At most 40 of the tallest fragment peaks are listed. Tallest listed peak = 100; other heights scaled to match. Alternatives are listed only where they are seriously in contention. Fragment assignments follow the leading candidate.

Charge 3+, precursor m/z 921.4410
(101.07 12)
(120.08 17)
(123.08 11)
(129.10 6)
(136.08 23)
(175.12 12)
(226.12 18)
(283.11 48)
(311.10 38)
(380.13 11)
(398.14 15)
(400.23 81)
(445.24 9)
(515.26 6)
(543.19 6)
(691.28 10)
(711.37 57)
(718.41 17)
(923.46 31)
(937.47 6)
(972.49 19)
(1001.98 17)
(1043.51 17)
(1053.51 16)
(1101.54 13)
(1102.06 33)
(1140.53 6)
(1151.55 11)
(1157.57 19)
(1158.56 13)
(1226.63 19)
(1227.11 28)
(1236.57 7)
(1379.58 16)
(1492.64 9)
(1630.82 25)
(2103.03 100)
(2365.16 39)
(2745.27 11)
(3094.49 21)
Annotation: 175.12 = y1 +R, 400.23 = y3 +PQ, 515.26 = y4 +D, 711.37 = y6 +PV, 972.49 = y8 +NF, 1043.51 = y9 +A, 1157.57 = y10 +N, 2103.03 = y18, 1101.54 = y19(2+) +V, 2365.16 = y20 +Y, 311.10 = b2 +M[Oxidation]Y, 398.14 = b3 +S, 1379.58 = b11, 1492.64 = b12 +L, 1140.53 = y10-NH3, 380.13 = b3-H2O, 543.19 = b4-H2O, 283.11 = a2, 226.12 = int. PQ, 101.07 = imm. Q, 120.08 = imm. F, 136.08 = imm. Y
Suggested sequence: M[Oxidation]YSYVTEELPQLINANFPVDPQR with a sodium ion in place of a proton (+21.982 Da); the site is not settled
How sure: 90%
Measured neutral mass: 2761.301 Da

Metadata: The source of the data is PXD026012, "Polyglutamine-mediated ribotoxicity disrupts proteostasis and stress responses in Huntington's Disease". Species in the dataset: Homo sapiens and Mus musculus. Sample conditions: method: HCD, Orbitrap MS/MS peak list (MaxQuant). Enzyme: trypsin. The software merged each recognised isotope cluster into one peak at charge 1.